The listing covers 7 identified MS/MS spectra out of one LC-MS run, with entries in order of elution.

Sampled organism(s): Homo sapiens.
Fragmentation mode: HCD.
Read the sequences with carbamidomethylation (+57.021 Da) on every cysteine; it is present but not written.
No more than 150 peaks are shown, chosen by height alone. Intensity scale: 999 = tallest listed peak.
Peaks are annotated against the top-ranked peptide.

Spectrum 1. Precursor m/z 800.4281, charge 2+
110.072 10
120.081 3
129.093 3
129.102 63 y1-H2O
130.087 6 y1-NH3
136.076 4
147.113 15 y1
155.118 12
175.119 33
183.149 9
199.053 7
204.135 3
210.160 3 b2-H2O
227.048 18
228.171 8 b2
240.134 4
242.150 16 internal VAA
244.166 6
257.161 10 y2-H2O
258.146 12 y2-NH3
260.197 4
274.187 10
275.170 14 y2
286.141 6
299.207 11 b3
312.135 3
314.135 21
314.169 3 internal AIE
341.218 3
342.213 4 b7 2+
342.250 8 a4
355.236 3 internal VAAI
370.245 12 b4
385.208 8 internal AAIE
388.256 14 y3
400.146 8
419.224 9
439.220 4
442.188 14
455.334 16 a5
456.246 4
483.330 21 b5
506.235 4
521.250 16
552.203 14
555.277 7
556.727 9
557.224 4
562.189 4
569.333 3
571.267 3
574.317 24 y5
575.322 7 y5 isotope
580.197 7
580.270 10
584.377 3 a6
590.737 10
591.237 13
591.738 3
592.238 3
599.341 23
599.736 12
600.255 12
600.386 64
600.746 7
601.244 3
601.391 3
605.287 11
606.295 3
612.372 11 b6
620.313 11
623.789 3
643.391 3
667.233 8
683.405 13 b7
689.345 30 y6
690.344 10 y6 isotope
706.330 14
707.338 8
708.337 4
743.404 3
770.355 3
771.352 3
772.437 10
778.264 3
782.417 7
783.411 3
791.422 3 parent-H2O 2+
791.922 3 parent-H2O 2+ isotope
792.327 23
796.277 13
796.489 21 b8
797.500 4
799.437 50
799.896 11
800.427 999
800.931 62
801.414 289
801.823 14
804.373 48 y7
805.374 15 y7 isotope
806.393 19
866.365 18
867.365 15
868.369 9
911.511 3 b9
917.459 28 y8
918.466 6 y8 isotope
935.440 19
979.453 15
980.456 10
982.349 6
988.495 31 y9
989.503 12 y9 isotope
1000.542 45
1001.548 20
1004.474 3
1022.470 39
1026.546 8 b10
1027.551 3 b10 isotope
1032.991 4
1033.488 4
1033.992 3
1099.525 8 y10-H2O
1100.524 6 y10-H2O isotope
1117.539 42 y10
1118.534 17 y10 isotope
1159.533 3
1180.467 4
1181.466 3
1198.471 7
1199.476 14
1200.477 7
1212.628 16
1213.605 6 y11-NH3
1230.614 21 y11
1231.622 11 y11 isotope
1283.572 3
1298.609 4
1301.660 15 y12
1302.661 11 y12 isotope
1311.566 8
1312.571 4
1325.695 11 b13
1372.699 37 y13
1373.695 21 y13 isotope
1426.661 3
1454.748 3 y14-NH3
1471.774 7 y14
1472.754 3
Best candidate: KVAAIEALN(deam)DGELQK
Est. probability: 0.90

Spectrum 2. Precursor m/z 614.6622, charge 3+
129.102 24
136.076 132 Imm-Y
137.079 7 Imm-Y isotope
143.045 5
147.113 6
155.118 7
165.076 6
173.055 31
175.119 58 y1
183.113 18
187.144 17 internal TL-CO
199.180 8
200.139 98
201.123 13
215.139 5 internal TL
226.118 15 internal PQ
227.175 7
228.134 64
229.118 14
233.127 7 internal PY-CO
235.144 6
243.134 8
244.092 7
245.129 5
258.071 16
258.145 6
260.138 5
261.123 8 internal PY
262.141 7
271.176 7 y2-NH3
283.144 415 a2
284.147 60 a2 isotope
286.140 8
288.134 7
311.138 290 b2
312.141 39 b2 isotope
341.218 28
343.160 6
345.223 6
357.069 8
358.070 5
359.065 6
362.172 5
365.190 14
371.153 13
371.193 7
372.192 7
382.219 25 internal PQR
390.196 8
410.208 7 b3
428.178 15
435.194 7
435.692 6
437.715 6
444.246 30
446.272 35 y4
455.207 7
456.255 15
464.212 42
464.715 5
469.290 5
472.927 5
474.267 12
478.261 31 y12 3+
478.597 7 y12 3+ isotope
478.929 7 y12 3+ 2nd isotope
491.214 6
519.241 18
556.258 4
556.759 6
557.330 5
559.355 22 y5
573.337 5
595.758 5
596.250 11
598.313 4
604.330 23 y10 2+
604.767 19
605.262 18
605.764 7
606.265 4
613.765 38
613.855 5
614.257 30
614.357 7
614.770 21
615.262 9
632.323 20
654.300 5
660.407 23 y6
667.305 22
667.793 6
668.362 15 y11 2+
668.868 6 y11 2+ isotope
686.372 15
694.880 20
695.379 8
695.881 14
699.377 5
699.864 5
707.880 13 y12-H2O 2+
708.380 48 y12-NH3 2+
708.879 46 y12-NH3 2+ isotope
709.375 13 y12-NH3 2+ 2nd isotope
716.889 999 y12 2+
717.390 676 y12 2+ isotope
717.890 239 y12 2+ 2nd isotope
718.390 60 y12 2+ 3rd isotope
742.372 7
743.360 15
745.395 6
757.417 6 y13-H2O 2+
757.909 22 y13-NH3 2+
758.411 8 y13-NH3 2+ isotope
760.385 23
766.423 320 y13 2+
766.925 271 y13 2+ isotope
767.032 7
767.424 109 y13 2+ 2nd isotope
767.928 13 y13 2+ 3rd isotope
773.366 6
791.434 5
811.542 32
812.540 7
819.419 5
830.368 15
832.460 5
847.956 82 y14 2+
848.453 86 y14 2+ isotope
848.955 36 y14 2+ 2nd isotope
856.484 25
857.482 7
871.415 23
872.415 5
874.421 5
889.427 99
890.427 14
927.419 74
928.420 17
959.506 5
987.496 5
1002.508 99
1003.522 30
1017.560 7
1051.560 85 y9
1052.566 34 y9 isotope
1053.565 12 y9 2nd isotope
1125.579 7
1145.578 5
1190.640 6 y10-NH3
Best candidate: FYVPQRPYMTLGTLR
Est. probability: 0.99

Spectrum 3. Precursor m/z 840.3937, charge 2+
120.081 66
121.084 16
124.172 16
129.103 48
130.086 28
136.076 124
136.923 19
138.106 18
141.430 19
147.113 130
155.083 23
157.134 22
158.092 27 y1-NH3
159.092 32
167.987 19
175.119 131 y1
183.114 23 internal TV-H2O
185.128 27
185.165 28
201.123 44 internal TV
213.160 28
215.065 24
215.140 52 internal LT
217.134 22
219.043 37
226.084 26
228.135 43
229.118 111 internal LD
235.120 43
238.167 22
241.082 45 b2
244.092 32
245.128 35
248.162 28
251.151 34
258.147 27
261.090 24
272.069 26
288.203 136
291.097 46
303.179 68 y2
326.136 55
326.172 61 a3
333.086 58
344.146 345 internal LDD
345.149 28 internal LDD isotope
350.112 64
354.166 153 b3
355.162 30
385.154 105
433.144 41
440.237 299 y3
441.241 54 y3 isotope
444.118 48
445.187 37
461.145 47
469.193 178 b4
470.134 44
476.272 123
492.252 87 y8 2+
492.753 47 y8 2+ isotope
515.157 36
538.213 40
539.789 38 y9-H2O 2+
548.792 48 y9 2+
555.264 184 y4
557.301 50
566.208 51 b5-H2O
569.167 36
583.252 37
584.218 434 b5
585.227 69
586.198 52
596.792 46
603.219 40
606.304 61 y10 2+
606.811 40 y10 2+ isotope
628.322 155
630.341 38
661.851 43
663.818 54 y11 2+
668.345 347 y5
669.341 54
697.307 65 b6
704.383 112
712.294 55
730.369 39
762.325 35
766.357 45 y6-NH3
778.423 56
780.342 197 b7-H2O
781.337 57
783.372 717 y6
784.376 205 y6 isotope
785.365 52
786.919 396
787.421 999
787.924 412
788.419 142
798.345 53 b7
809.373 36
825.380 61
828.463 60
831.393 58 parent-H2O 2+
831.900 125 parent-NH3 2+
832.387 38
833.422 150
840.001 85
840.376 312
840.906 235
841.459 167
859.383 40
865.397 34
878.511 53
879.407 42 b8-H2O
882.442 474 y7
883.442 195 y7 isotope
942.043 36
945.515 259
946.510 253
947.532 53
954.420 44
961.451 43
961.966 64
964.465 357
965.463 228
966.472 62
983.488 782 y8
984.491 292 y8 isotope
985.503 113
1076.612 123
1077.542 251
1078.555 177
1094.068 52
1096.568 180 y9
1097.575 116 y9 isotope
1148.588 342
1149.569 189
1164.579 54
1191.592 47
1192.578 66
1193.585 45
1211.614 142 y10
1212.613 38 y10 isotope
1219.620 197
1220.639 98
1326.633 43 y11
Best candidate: (pyro)-QELDDLTVDLDHQR
Est. probability: 0.99

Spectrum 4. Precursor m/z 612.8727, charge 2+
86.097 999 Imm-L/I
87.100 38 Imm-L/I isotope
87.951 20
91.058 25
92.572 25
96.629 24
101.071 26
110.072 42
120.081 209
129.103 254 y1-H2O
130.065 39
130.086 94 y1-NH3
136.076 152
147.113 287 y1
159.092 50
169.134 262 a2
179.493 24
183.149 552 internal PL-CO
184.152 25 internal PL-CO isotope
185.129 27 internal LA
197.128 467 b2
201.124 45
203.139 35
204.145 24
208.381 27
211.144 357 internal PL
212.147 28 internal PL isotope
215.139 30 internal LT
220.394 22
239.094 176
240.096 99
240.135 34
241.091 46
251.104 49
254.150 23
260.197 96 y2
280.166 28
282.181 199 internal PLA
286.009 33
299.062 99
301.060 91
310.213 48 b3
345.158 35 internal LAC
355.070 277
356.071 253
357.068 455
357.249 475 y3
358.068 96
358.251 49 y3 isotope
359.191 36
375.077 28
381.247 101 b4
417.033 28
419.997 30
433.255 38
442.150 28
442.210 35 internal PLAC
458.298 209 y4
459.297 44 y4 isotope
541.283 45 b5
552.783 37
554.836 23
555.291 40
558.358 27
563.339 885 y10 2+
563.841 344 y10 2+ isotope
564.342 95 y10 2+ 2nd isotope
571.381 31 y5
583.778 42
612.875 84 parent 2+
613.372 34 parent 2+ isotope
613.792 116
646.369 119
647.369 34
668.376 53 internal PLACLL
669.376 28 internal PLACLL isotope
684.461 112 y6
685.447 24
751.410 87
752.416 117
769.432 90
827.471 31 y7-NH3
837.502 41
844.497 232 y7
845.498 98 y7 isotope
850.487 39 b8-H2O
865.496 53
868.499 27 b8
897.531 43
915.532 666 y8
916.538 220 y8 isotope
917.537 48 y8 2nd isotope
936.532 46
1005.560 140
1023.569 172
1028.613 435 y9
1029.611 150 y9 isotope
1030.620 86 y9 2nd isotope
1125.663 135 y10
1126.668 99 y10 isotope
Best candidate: VPLACLLTPLK
Est. probability: 0.99

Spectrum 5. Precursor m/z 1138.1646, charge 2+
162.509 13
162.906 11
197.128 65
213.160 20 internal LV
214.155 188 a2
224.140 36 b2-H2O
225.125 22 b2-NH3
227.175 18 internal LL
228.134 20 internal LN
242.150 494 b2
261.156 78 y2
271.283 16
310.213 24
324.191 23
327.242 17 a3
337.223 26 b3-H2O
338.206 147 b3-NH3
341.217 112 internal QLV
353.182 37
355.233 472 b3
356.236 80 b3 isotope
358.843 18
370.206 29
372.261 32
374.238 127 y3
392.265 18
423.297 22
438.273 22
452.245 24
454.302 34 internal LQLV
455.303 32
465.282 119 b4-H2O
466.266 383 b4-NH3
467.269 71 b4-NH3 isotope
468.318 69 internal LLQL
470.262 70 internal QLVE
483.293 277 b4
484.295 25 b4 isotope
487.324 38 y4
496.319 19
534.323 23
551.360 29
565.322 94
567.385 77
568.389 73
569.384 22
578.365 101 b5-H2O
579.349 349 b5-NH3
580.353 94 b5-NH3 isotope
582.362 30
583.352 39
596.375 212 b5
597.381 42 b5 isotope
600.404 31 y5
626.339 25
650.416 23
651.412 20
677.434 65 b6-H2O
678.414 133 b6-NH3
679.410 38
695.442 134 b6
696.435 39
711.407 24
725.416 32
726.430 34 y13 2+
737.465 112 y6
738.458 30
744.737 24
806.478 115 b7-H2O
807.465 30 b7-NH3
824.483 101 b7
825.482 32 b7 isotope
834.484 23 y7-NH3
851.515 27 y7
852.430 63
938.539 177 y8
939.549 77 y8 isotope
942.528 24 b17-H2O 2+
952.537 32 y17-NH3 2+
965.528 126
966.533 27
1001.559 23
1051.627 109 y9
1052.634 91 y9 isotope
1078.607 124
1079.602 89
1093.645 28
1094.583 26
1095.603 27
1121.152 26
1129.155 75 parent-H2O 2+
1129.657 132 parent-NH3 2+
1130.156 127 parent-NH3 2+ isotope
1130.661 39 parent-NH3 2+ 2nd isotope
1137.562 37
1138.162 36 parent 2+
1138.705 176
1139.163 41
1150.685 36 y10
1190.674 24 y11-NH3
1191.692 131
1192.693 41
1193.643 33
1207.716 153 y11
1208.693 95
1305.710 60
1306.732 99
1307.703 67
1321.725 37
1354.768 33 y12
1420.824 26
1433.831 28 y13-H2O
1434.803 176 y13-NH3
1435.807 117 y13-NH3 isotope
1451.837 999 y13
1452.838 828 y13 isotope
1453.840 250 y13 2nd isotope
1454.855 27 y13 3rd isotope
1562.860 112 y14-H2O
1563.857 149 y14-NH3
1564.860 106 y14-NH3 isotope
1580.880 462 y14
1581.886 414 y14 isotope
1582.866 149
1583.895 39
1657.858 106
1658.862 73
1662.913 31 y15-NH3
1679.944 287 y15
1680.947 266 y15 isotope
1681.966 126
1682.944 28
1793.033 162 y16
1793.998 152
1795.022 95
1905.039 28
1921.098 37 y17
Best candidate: QLLQLVEPFGVISNHLILNK
Est. probability: 0.99

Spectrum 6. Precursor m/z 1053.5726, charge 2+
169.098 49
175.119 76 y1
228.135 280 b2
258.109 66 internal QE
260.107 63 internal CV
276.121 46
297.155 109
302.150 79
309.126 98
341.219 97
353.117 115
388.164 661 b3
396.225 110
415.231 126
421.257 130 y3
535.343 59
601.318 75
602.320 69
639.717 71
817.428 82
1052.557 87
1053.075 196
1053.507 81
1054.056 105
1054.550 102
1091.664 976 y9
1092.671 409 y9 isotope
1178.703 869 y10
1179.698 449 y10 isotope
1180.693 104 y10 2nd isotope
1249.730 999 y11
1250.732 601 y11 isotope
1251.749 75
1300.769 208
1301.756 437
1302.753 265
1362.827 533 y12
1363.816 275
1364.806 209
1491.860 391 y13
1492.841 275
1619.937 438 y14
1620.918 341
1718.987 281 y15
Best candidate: VQCVQELASPSLLFIFVR
Est. probability: 0.99

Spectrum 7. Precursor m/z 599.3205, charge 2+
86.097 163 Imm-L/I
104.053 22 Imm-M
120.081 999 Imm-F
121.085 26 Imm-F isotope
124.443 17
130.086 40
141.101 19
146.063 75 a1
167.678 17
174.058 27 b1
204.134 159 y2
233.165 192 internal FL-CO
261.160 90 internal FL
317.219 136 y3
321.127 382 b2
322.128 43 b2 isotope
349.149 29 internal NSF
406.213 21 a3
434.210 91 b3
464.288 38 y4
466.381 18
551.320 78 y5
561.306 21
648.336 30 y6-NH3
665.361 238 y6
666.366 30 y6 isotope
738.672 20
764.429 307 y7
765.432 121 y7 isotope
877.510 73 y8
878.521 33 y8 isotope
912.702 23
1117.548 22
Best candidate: (ac)-MFLVNSFLKG
Est. probability: 0.99